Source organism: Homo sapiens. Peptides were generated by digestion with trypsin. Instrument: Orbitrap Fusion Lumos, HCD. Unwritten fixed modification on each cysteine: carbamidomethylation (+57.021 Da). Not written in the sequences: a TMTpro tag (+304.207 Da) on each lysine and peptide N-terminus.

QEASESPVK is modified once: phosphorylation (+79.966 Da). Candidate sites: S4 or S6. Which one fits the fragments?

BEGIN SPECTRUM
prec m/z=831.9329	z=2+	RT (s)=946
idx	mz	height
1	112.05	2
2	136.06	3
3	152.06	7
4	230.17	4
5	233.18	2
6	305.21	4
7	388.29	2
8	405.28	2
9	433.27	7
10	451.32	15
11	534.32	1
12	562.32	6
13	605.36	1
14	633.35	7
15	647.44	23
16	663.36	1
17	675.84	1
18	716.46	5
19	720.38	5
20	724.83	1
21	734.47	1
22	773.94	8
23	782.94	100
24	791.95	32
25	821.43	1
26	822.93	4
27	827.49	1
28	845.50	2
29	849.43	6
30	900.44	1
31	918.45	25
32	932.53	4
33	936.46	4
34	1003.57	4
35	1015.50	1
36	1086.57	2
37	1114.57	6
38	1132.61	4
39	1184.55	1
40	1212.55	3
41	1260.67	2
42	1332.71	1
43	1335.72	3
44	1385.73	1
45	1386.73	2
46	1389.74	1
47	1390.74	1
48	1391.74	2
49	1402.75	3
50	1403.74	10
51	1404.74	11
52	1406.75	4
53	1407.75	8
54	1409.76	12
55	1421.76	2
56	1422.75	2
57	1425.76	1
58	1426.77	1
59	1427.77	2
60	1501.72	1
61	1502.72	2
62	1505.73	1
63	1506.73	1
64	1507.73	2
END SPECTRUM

Assigned site S6: QEASES(ph)PVK. Localization to S6 is in line with b4+ at 720.38 and b5+ at 849.43; localization to S4 is not.

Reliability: 0.99
Fragment matches:
451.32: y1+ +K
647.44: y3+ +PV
433.27: b1+ +Q
562.32: b2+ +E
633.35: b3+ +A
720.38: b4+ +S
849.43: b5+ +E
1212.55: b8+ +S(ph)PV
716.46: y4-H3PO4+
845.50: y5-H3PO4+
932.53: y6-H3PO4+
1003.57: y7-H3PO4+
1132.61: y8-H3PO4+
918.45: b6-H3PO4+
1015.50: b7-H3PO4+
1114.57: b8-H3PO4+
405.28: a1+
534.32: a2+
605.36: a3+
821.43: a5+
1184.55: a8+
782.94: precursor-H3PO4++
822.93: precursor-H2O++
305.21: tag ion